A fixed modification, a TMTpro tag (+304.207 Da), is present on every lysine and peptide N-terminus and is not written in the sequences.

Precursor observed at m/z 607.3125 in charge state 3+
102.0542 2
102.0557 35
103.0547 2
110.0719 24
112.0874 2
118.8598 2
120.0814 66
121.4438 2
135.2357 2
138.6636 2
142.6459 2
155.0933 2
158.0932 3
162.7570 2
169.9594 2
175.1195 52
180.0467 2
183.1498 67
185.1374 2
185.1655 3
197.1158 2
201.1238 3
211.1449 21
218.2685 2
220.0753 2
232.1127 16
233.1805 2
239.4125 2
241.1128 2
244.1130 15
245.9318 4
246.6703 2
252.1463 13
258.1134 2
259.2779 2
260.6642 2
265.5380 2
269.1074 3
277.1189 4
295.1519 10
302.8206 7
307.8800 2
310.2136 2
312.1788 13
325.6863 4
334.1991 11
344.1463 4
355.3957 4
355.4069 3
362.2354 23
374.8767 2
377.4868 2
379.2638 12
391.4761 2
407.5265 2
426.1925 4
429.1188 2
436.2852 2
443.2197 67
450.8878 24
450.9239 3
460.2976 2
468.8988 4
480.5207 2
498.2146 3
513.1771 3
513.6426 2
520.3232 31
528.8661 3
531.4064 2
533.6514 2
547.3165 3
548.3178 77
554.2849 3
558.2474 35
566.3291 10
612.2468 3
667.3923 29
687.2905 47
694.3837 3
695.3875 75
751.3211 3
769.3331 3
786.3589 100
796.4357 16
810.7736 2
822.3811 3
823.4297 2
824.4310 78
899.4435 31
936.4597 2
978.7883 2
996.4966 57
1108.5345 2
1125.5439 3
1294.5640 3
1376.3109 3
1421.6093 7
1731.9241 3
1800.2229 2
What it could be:
1) GWFEPIVEDMHR, 99%
Modified residues: only the fixed ones | Theoretical neutral mass: 1818.9048 Da | Share of listed intensity explained: 80% | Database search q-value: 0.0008 | Organism: Mus musculus | Precursor neutral mass: 1818.916 Da | Stretches of unproven order: none
Assigned peaks:
y1	175.1195
y2	312.1788
y3	443.2197
y4	558.2474
y5	687.2905
y5²⁺	344.1463
y6	786.3589
y7	899.4435
y8	996.4966
y9	1125.5439
b1	362.2354
b2	548.3178
b3	695.3875
b4	824.4310
y1-NH3	158.0932
y2-NH3	295.1519
y3-NH3	426.1925
y6-NH3	769.3331
a2	520.3232
a3	667.3923
a4	796.4357
internal PI-CO	183.1498
internal PI	211.1449
internal MH-CO	241.1128
internal MH	269.1074
internal FE	277.1189
internal PIV	310.2136
internal EDMH	513.1771
internal PIVED	554.2849
imm. E	102.0557
imm. H	110.0719
imm. R-NH3	112.0874
imm. F	120.0814

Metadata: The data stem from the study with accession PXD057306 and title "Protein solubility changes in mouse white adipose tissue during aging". Source organism: Mus musculus. Conditions of this sample: run type: fraction series; material: white adipose tissue; fraction: basic pH reverse phase fraction 40. Protease for the digest: trypsin. Instrument: Q Exactive HF; fragmentation: HCD.